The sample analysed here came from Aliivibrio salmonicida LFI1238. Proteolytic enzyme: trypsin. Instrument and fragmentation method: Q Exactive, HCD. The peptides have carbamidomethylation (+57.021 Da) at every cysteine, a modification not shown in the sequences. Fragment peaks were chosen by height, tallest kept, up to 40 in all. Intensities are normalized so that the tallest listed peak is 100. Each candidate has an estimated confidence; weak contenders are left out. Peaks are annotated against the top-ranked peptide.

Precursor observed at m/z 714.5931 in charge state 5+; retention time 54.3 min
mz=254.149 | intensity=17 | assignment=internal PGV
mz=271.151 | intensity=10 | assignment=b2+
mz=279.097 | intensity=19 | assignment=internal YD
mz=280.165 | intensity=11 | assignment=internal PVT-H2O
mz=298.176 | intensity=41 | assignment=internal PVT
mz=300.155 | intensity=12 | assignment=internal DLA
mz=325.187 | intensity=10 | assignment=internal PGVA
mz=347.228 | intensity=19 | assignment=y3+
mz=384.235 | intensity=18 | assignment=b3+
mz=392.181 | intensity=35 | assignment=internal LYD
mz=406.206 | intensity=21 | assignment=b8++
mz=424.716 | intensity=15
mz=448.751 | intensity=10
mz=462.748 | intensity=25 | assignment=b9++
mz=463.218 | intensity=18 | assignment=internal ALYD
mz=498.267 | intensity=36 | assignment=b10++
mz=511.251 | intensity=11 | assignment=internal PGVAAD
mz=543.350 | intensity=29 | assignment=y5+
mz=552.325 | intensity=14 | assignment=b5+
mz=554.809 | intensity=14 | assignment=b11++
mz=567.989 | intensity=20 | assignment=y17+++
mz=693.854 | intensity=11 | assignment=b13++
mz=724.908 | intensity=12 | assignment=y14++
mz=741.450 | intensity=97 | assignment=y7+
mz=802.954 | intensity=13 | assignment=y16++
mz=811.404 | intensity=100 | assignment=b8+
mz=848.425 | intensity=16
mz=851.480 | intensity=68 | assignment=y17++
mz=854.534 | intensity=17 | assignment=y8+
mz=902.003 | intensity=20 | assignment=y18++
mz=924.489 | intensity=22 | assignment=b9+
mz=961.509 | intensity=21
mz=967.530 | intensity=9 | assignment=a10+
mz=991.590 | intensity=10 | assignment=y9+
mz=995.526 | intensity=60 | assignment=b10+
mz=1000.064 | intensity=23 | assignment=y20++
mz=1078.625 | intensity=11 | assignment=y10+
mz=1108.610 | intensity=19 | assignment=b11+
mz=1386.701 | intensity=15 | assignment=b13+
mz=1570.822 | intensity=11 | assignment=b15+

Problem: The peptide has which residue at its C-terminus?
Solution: K (lysine).

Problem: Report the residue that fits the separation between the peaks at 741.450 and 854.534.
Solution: Between the peaks lies a gap of 113.084, matching leucine or isoleucine (L/I), for which the residue mass is 113.084.

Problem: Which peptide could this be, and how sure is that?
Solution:
- NRLPAGSDLALYDIAPVTPGVAADLSHIPTPVSIK (99%)

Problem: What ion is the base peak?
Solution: It is b8+ at m/z 811.404: the first 8 residues (NRLPAGSD), charge 1+.

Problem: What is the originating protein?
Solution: Malate dehydrogenase (mdh, B6EL39), residues 22 to 56.